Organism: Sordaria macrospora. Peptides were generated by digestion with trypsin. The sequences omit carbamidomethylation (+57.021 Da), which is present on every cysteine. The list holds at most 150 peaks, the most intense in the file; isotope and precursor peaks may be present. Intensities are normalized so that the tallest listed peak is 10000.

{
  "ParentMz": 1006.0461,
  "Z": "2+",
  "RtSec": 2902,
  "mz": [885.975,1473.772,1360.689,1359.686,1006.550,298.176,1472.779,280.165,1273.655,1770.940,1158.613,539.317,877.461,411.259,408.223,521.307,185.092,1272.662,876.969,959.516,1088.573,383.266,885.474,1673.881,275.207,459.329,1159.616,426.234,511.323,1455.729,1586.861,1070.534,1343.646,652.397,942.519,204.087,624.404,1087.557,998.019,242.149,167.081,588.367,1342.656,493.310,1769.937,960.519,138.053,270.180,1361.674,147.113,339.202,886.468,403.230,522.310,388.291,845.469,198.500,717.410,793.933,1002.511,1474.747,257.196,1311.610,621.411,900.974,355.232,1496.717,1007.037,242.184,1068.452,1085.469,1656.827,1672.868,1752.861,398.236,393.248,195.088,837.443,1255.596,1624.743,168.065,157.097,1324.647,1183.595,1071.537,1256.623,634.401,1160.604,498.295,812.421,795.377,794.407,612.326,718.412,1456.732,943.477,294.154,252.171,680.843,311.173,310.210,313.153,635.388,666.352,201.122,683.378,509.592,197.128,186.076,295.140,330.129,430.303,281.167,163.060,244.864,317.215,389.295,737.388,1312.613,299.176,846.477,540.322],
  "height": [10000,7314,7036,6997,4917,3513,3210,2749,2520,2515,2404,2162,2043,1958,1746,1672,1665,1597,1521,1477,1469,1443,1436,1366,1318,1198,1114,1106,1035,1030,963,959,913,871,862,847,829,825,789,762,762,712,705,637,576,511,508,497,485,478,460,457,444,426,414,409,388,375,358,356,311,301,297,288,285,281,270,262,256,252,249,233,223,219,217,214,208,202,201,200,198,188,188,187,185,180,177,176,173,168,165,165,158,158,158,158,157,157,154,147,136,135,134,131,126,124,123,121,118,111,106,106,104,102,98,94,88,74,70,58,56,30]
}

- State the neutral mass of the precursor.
  The m/z less the proton mass (1.00728), all multiplied by 2, is 2010.078 Da.

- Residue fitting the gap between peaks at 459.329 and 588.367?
  Gap of 129.038 observed, consistent with residue mass 129.043 for glutamate (E).

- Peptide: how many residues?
  Residue count: 19.

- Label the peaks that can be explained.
  147.11 -> y1 +K; 275.21 -> y2 +K; 388.29 -> y3 +L; 459.33 -> y4 +A; 588.37 -> y5 +E; 717.41 -> y6 +E; 845.47 -> y7 +Q; 959.52 -> y8 +N; 1087.56 -> y9 +Q; 1158.61 -> y10 +A; 1272.66 -> y11 +N; 1359.69 -> y12 +S; 1472.78 -> y13 +I; 1672.87 -> y15 +SI; 1769.94 -> y16 +P; 885.47 -> y16++; 242.15 -> b3 +AGI; 339.20 -> b4 +P; 426.23 -> b5 +S; 539.32 -> b6 +I; 652.40 -> b7 +I; 257.20 -> y2-H2O; 1070.53 -> y9-NH3; 1342.66 -> y12-NH3; 1455.73 -> y13-NH3; 876.97 -> y16-NH3++; 408.22 -> b5-H2O; 521.31 -> b6-H2O; 634.40 -> b7-H2O; 398.24 -> a5; 511.32 -> a6; 624.40 -> a7; 280.17 -> int. IPS-H2O; 298.18 -> int. IPS; 330.13 -> int. EEA; 411.26 -> int. IPSI; 498.30 -> int. PSIIS; 281.17 -> int. IPS-H2O 13C; 299.18 -> int. IPS 13C; 389.30 -> y3 13C; 522.31 -> b6-H2O 13C; 540.32 -> b6 13C; 718.41 -> y6 13C; 846.48 -> y7 13C; 960.52 -> y8 13C; 1071.54 -> y9-NH3 13C; 1159.62 -> y10 13C; 1360.69 -> y12 13C; 1456.73 -> y13-NH3 13C

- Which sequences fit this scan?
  {"AGIPSIISNAQNQEEALKK": "confident"}